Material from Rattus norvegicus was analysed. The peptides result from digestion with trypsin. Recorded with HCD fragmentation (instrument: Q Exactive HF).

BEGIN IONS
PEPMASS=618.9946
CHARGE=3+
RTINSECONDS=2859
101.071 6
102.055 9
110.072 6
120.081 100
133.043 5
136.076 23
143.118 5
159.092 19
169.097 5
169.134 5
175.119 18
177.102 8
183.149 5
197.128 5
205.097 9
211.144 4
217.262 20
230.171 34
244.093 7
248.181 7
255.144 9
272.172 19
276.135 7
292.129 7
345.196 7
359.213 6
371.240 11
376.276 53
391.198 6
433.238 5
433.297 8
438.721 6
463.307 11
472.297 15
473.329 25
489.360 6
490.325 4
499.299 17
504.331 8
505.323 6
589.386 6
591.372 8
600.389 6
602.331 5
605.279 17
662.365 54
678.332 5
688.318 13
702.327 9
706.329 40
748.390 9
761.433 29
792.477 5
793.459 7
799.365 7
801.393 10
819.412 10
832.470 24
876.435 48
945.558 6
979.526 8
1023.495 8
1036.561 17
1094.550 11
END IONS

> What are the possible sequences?
1. (tmt)-DMETIGFAVYQVPR | confident

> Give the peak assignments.
mz,ion
175.119,y1
272.172,y2
371.240,y3
499.299,y4
662.365,y5
761.433,y6
832.470,y7
979.526,y8
1036.561,y9
345.196,b1
605.279,b3
706.329,b4
819.412,b5
876.435,b6
1023.495,b7
1094.550,b8
255.144,y2-NH3
688.318,b4-H2O
801.393,b5-H2O
678.332,a4
169.134,internal-VP-CO
177.102,internal-GF-CO
197.128,internal-VP
205.097,internal-GF
276.135,internal-GFA
292.129,internal-YQ
391.198,internal-VYQ
101.071,imm(Q)
102.055,imm(E)
120.081,imm(F)
136.076,imm(Y)
230.171,cleaved tag